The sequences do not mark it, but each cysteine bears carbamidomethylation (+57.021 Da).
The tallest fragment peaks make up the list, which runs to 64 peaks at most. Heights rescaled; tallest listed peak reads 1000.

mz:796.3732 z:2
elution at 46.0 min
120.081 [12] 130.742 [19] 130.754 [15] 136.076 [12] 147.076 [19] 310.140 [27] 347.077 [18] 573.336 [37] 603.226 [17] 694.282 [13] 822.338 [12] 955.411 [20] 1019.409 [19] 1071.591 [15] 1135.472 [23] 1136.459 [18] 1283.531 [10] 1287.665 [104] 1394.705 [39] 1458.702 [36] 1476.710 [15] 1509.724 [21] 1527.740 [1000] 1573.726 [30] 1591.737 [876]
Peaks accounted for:
* 573.336 = y5
* 1071.591 = y9
* 1287.665 = y11
* 1019.409 = b8
* 1458.702 = b12
* 955.411 = b8-CH4SO
* 1394.705 = b12-CH4SO
* 1591.737 = prec
Sequence: [+42.0106]-M[+15.9949]DSEVQRDGRILD (fairly high, 90%)
Mods: acetylation on the N-terminus and oxidation on M1
Chemical formula: C63H106N20O26S
Theoretical neutral mass: 1590.7308 Da
Mass error: +0.7 ppm
Intensity explained: 47%
Source protein: Anaphase-promoting complex subunit 13 (ANAPC13, Q9BS18)
Residues: 1-13
Taxon: Homo sapiens

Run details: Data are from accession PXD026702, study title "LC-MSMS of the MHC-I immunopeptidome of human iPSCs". The analysed material came from Homo sapiens. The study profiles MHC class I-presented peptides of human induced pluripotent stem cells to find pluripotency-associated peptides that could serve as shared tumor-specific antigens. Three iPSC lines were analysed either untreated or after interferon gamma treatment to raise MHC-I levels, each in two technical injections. The sample: strain: Fibro-iPSC; material: cells; treatment: untreated; extract: MHC class I immunoprecipitation (W6/32). Note that the peptides were measured with no protease digestion. The instrument used was Q Exactive HF.